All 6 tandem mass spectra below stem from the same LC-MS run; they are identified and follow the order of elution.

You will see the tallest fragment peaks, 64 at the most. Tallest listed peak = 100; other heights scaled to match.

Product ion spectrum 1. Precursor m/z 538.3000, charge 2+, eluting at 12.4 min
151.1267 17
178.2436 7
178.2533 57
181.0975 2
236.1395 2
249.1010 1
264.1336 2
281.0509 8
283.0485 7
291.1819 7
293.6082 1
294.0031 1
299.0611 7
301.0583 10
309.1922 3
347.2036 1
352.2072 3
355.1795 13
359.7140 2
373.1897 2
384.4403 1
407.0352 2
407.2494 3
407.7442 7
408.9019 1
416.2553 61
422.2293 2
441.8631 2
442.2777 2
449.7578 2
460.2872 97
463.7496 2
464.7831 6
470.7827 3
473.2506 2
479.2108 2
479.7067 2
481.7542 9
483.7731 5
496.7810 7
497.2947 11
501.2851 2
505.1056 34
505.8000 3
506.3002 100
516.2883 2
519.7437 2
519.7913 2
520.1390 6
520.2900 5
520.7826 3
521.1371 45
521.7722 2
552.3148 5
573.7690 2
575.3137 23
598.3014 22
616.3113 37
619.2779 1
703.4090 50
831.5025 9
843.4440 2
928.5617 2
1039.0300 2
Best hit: M(+15.99)PKKDARTL - near certain, 99%
Chemical formula: C45H82N14O14S | Precursor mass error: -0.1 ppm | Bonds covered: 6 of 8 | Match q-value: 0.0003 | Protein match: General transcription factor IIE subunit 1 (GTF2E1, P29083)
Matched peaks: 506.3002 = prec-CH4SO++ | 460.2872 = y4 | 416.2553 = y7++ | 703.4090 = y6 | 616.3113 = b5 | 575.3137 = y5 | 598.3014 = b5-H2O | 355.1795 = b3-H2O | 831.5025 = y7 | 407.7442 = y7-NH3++ | 464.7831 = y8++ | 552.3148 = b5-CH4SO | 309.1922 = b3-CH4SO | 352.2072 = y6++ | 407.2494 = y7-H2O++ | 463.7496 = b8-H2O++ | 422.2293 = b7++ | 181.0975 = b2-CH4SO | 843.4440 = b7 | 442.2777 = y4-H2O | 373.1897 = b3 | 928.5617 = y8 | 501.2851 = b4

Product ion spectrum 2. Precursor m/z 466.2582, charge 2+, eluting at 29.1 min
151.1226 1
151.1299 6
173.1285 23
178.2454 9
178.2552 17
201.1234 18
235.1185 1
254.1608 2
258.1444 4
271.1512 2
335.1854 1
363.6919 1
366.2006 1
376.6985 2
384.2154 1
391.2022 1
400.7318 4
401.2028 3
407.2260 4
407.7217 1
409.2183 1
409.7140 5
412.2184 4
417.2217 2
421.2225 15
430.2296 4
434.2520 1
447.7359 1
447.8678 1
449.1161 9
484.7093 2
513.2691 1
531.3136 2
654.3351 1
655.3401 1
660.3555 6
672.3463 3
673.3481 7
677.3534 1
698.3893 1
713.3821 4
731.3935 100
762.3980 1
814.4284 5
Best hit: TVAEKVDAV - near certain, 99%
Chemical formula: C40H70N10O15 | Precursor mass error: -0.4 ppm | Bonds covered: 4 of 8 | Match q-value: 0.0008 | Protein match: Lys-63-specific deubiquitinase BRCC36 (BRCC3, P46736)
Matched peaks: 731.3935 = y7 | 173.1285 = a2 | 201.1234 = b2 | 660.3555 = y6 | 814.4284 = b8 | 713.3821 = y7-H2O | 401.2028 = b4 | 531.3136 = y5 | 407.7217 = b8++ | 366.2006 = y7++
Apparently also in the isolation window: YPRPGTPAA (2+), giving 258.1444 = y3 | 417.2217 = b3 | 513.2691 = y6 | 672.3463 = b6

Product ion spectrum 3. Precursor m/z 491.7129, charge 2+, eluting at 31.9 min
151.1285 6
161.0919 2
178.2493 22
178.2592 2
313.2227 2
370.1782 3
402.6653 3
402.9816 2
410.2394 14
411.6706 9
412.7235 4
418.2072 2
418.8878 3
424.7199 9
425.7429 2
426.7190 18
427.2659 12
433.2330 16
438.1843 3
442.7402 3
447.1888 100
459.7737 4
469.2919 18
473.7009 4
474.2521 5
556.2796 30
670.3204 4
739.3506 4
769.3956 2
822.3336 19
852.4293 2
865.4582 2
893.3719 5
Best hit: YM(+15.99)PPTSEAA - very likely, 90%
Chemical formula: C42H63N9O16S | Precursor mass error: -0.1 ppm | Bonds covered: 2 of 8 | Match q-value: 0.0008 | Protein match: Tapasin (TAPBP, O15533)
Matched peaks: 822.3336 = b7 | 893.3719 = b8 | 161.0919 = y2

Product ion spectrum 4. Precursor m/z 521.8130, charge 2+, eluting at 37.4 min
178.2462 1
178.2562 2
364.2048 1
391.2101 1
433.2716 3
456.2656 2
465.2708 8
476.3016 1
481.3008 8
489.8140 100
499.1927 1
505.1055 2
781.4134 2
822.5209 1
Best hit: RVM(+15.99)APRALL - very likely, 90%
Chemical formula: C45H83N15O11S | Precursor mass error: -0.3 ppm | Bonds covered: 2 of 8 | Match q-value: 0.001 | Protein match: HLA class I histocompatibility antigen, C alpha chain (HLA-C, P10321)
Matched peaks: 489.8140 = prec-CH4SO++ | 456.2656 = b8++ | 781.4134 = b7-NH3 | 391.2101 = b7-NH3++ | 822.5209 = y8-CH4SO | 364.2048 = b6++

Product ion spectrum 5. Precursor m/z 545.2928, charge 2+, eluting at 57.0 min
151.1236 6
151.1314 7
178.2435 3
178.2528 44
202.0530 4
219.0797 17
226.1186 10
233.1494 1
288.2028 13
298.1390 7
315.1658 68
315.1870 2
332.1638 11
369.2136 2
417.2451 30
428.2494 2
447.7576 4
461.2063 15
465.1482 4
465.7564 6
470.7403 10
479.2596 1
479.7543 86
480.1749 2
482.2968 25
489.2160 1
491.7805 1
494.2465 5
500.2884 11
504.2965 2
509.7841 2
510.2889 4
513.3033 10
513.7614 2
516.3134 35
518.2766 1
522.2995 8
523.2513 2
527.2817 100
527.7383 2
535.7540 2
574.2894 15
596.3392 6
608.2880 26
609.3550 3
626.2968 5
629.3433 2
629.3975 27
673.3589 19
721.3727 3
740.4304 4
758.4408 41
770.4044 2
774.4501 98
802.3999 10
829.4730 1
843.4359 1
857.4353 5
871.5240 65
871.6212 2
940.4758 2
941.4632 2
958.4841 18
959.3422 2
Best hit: APSLINSSSTL - very likely, 90%
Chemical formula: C46H80N12O18 | Precursor mass error: -0.3 ppm | Bonds covered: 6 of 10 | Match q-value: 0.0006 | Protein match: Isoleucine--tRNA ligase, cytoplasmic (IARS1, P41252)
Matched peaks: 608.2880 = y6 | 482.2968 = b5 | 958.4841 = b10 | 596.3392 = b6 | 857.4353 = b9 | 494.2465 = y5 | 721.3727 = y7 | 940.4758 = b10-H2O | 770.4044 = b8 | 369.2136 = b4 | 941.4632 = b10-NH3 | 233.1494 = y2
Apparently also in the isolation window: AM(+15.99)IELVERL (2+), giving 219.0797 = b2 | 288.2028 = y2 | 332.1638 = b3 | 417.2451 = y3 | 461.2063 = b4 | 516.3134 = y4 | 574.2894 = b5 | 629.3975 = y5 | 673.3589 = b6 | 758.4408 = y6 | 802.3999 = b7 | 871.5240 = y7

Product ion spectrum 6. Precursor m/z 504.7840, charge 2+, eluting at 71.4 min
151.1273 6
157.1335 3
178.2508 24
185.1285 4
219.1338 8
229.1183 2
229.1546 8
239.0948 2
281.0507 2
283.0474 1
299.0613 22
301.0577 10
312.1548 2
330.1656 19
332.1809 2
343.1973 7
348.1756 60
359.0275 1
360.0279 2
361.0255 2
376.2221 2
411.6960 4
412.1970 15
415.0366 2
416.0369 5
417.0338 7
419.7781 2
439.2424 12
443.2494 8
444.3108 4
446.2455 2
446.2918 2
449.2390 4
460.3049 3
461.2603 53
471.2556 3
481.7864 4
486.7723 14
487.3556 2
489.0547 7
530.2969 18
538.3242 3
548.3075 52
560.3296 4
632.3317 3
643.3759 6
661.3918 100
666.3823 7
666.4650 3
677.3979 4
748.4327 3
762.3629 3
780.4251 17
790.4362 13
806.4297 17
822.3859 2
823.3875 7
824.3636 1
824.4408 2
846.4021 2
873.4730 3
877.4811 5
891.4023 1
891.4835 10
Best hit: ALYTVIETV - near certain, 99%
Chemical formula: C47H77N9O15 | Precursor mass error: -0.5 ppm | Bonds covered: 6 of 8 | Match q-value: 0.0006 | Protein match: Receptor expression-enhancing protein 3 (REEP3, Q6NUK4)
Matched peaks: 661.3918 = b6 | 348.1756 = y3 | 461.2603 = y4 | 548.3075 = b5 | 330.1656 = y3-H2O | 530.2969 = b5-H2O | 806.4297 = y7-H2O | 790.4362 = b7 | 891.4835 = b8 | 443.2494 = y4-H2O | 219.1338 = y2 | 643.3759 = b6-H2O | 185.1285 = b2 | 560.3296 = y5 | 449.2390 = b4 | 157.1335 = a2 | 873.4730 = b8-H2O | 824.4408 = y7

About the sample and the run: Species: Homo sapiens. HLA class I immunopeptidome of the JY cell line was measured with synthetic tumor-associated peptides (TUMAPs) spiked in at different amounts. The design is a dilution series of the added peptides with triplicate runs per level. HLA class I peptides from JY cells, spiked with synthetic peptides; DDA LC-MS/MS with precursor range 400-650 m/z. These are peptides measured without any protease digest. The experiment used CID for fragmentation.